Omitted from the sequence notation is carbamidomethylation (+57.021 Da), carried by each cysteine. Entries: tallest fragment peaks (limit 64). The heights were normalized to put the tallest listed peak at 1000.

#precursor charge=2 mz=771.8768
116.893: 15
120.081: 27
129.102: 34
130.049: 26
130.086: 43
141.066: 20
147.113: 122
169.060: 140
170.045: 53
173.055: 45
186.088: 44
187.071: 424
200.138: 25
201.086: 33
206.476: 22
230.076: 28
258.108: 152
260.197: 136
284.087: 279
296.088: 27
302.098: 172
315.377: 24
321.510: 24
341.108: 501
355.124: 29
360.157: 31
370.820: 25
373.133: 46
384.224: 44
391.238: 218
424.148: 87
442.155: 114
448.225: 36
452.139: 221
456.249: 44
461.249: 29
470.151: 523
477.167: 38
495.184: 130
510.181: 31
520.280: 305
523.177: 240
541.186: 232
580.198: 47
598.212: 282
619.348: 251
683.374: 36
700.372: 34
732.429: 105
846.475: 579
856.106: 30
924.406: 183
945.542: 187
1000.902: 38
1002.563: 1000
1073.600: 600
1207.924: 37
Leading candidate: [Gln->pyro-Glu]-QGDGEAGVNIVEMLK
Match confidence: 0.99
Modifications: cyclisation to pyroglutamate on the N-terminus
Elemental formula: C65H107N17O24S
Precursor error: -0.3 ppm
Matched intensity: 89%
Bond coverage: 13 of 14
Species: Homo sapiens
Residues whose order the peaks leave open: Q1-G2
Annotation: 129.102 y1-H2O, 130.086 y1-NH3, 141.066 a2, 147.113 y1, 169.060 b2, 173.055 int(GD), 187.071 int(GE), 201.086 int(EA), 230.076 int(GDG), 258.108 int(GEA), 260.197 y2, 284.087 b3, 302.098 int(DGE), 341.108 b4, 360.157 int(VEM), 373.133 int(DGEA), 384.224 int(GVNI), 391.238 y3, 442.155 a5, 452.139 b5-H2O, 470.151 b5, 520.280 y4, 523.177 b6-H2O, 541.186 b6, 580.198 b7-H2O, 598.212 b7, 619.348 y5, 732.429 y6, 846.475 y7, 924.406 b10, 945.542 y8, 1002.563 y9, 1073.600 y10

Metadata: This one is from Homo sapiens. Proteins were digested with trypsin. The data were collected using HCD fragmentation.